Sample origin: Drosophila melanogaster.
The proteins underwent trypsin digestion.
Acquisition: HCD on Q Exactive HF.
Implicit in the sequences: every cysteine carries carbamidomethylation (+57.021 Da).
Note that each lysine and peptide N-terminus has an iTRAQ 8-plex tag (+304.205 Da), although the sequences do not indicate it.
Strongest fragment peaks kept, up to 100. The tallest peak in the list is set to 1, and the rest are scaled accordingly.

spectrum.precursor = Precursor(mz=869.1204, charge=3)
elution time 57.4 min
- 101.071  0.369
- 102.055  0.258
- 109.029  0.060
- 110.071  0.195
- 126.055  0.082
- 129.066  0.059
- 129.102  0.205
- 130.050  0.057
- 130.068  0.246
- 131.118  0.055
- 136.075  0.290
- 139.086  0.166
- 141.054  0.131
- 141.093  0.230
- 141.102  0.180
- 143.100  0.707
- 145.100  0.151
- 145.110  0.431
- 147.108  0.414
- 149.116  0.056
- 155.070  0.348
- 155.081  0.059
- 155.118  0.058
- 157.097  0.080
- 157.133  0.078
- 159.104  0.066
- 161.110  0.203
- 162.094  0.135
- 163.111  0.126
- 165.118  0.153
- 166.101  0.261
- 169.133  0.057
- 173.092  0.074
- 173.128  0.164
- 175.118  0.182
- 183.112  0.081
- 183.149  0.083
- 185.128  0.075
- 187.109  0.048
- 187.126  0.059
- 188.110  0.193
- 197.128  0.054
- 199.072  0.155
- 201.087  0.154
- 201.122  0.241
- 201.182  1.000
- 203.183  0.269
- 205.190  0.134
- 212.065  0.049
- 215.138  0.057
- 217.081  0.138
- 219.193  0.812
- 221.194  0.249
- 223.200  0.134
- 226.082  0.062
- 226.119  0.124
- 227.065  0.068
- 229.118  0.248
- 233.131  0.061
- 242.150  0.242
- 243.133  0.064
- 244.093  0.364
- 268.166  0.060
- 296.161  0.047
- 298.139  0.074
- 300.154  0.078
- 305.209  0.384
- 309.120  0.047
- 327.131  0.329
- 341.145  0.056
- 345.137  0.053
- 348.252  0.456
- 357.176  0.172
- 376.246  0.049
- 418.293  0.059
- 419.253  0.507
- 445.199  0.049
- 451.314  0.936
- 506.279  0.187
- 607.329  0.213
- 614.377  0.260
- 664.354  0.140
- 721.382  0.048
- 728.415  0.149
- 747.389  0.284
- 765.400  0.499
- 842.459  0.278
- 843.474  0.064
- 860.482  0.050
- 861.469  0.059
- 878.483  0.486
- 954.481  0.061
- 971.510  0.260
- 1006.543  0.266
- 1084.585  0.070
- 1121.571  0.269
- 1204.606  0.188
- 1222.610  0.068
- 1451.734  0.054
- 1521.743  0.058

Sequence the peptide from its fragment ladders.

Charge 3+ and m/z 869.1204 put the neutral mass of the precursor at 2604.339 Da.

y series | from C-terminus | start H2O + H+ (19.018):
y1 451.314: +432.296 = K(+304.21)
y2 614.377: +163.063 = Y
y3 728.415: +114.038 = N
y4 842.459: +114.044 = N
y5 971.510: +129.051 = E
y6 1084.585: +113.075 = L/I
From: last y ion; to: whole peptide (MH+); difference: 1520.76 = residues not identified by this step

The b series goes from the N-terminus, and its starting value is a proton (1.007):
b1 419.253: +418.246 = N with the terminal +304.21
b2 506.279: +87.026 = S
b3 607.329: +101.050 = T
b4 664.354: +57.025 = G
b5 765.400: +101.046 = T
b6 878.483: +113.083 = L/I
b7 1006.543: +128.060 = Q
b8 1121.571: +115.028 = D
b9 1222.610: +101.039 = T
b? 1521.743: +299.133 = residues not identified by this step

Partial sequence: NSTGTLQDT[gap 299.133]LENNYK. Mass does not tell L from I, so L stands for either.

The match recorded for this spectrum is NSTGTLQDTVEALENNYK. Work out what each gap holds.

299.133 Da is VEA, whose residues add up to 299.148.
Calculated mass 2604.349 Da; observed 2604.339 Da.

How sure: 99%
Ions assigned: Imm-Q 101.071 | Imm-E 102.055 | Imm-Y 136.075 | int VEA 300.154 | cleaved tag 305.209 | int QDT 345.137 | int LQD 357.176 | b1 419.253 | y1 451.314 | b2 506.279 | b3 607.329 | y2 614.377 | b4 664.354 | y3 728.415 | b5-H2O 747.389 | b5 765.400 | y4 842.459 | b6-H2O 860.482 | b6-NH3 861.469 | b6 878.483 | y5-NH3 954.481 | y5 971.510 | b7 1006.543 | y6 1084.585 | b8 1121.571 | b9-H2O 1204.606 | b9 1222.610 | b12 1521.743